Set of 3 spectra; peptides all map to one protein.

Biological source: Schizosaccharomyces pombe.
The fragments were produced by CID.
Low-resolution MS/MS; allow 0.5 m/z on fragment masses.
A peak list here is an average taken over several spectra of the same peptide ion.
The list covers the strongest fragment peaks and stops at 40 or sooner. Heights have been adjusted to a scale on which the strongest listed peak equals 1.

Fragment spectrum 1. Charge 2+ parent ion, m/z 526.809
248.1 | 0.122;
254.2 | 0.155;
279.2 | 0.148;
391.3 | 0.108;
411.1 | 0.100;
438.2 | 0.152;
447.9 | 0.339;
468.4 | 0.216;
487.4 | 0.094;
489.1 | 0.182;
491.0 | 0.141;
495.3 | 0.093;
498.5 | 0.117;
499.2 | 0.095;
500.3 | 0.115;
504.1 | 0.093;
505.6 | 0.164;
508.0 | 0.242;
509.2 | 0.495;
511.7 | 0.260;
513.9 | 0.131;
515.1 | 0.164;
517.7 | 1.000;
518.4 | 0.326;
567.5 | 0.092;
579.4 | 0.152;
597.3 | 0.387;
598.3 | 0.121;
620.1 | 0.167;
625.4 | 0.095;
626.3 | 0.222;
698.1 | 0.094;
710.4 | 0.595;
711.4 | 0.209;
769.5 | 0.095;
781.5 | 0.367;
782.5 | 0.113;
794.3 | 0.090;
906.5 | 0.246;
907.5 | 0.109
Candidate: GTLALEAIHK
Confidence: 99%
Close rivals: -
Assigned peaks: 517.7 (precursor-H2O 2+), 710.4 (y6), 597.3 (y5), 781.5 (y7), 447.9 (y8 2+), 906.5 (b9), 468.4 (y4), 711.4 (y6 iso1), 254.2 (b3-H2O), 438.2 (b5-H2O), 598.3 (y5 iso1), 498.5 (y9 2+), 782.5 (y7 iso1), 907.5 (b9 iso1), 391.3 (y7 2+), 769.5 (b8)

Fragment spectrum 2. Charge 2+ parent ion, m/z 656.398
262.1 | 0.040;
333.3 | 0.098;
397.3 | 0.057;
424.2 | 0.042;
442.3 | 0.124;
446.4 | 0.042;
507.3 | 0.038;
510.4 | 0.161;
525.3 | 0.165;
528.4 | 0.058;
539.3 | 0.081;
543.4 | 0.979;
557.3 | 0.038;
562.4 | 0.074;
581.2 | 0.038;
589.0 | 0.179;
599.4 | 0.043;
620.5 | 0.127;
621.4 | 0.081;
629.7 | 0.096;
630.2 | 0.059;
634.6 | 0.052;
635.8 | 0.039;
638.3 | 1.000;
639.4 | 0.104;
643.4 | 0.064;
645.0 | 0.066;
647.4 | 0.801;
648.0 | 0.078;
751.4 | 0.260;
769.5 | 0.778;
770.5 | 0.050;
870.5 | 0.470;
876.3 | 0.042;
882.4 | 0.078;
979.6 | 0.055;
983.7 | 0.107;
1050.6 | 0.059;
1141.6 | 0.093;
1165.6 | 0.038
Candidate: AVSALTLLPIADK
Confidence: 99%
Close rivals: -
Assigned peaks: 638.3 (b7-H2O), 543.4 (y5 or b6), 647.4 (precursor-H2O 2+), 769.5 (y7), 870.5 (y8), 751.4 (b8-H2O or y7-H2O), 525.3 (b6-H2O or y5-H2O), 442.3 (b5), 983.7 (y9), 639.4 (b7-H2O iso1), 333.3 (y3), 1141.6 (y11), 562.4 (y11-H2O 2+), 1050.6 (b11), 979.6 (b10), 770.5 (y7 iso1), 424.2 (b5-H2O), 446.4 (y4), 262.1 (y2), 1165.6 (b12)

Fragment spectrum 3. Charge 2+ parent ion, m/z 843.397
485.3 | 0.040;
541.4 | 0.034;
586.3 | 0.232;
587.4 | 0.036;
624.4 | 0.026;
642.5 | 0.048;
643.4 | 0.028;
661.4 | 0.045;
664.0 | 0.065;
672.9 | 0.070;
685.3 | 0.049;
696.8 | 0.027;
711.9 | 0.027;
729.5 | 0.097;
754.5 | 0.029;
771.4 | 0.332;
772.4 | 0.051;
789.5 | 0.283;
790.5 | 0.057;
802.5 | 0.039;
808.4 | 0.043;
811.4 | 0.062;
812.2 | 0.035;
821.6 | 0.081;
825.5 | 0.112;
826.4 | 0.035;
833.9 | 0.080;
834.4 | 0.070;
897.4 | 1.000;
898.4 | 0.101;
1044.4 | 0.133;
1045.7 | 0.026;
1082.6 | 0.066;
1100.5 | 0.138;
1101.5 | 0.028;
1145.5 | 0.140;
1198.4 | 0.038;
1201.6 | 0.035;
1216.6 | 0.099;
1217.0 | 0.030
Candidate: DLLQATM(ox)PDVTYM(ox)R
Confidence: 99%
Close rivals: -
Assigned peaks: 897.4 (y7), 771.4 (b7-H2O), 789.5 (b7), 586.3 (y4), 1145.5 (y9), 1100.5 (b10), 1044.4 (y8), 898.4 (y7 iso1), 1216.6 (y10), 729.5 (y12 2+), 672.9 (y11 2+), 834.4 (precursor-H2O 2+), 1082.6 (b10-H2O), 790.5 (b7 iso1), 685.3 (y5), 642.5 (b6), 485.3 (y3), 1198.4 (y10-H2O), 587.4 (y4 iso1), 1201.6 (b11), 541.4 (b5), 1101.5 (b10 iso1), 624.4 (b6-H2O)

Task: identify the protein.
TATA-binding protein-associated factor mot1 (mot1, O43065).